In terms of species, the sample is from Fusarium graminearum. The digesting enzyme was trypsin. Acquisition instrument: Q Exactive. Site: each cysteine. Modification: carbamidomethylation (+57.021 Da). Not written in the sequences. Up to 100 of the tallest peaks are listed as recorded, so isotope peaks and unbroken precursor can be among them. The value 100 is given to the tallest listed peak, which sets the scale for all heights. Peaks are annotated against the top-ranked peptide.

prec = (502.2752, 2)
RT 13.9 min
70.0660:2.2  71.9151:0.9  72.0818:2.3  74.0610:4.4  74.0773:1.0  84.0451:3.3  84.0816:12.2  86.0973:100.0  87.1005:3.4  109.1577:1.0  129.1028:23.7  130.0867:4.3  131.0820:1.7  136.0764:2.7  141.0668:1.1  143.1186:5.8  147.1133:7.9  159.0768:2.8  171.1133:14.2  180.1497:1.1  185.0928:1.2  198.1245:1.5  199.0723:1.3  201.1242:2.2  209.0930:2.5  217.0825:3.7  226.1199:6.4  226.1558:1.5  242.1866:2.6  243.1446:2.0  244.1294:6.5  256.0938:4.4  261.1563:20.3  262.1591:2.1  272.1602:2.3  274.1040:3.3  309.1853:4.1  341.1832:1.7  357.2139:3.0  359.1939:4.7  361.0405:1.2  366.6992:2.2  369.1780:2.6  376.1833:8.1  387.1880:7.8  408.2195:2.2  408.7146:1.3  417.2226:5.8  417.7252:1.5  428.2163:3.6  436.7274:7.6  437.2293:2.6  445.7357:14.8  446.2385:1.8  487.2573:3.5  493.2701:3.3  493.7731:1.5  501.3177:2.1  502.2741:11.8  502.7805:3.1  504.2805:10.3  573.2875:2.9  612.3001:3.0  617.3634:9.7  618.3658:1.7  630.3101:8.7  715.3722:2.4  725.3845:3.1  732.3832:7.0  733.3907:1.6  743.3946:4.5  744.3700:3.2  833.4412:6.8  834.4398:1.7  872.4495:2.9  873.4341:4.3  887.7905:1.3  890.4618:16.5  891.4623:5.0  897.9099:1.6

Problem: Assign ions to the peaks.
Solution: 147.1133 y1, 261.1563 y2, 376.1833 y3, 504.2805 y4, 617.3634 y5, 309.1853 y5^2+, 366.6992 y6^2+, 833.4412 y7, 417.2226 y7^2+, 890.4618 y8, 445.7357 y8^2+, 171.1133 b2, 272.1602 b3, 387.1880 b4, 743.3946 b7, 129.1028 y1-18, 130.0867 y1-17, 243.1446 y2-18, 244.1294 y2-17, 487.2573 y4-17, 408.2195 y7-18^2+, 872.4495 y8-18, 873.4341 y8-17, 436.7274 y8-18^2+, 369.1780 b4-18, 725.3845 b7-18, 143.1186 a2, 359.1939 a4, 493.2701 precursor-18^2+, 502.2741 precursor^2+, 131.0820 internal GT-28, 141.0668 internal GT-18, 159.0768 internal GT, 199.0723 internal TD-18, 217.0825 internal TD, 242.1866 internal IK, 256.0938 internal GTD-18, 274.1040 internal GTD, 357.2139 internal DIK, 74.0610 imm(T), 84.0816 imm(K-17), 86.0973 imm(L/I), 87.1005 imm(L/I) M+1, 262.1591 y2 M+1, 417.7252 y7^2+ M+1, 437.2293 y8-18^2+ M+1, 446.2385 y8^2+ M+1, 493.7731 precursor-18^2+ M+1, 502.7805 precursor^2+ M+1, 618.3658 y5 M+1, 834.4398 y7 M+1, 891.4623 y8 M+1

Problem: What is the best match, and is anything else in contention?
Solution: IGTDIKDNK (0.99)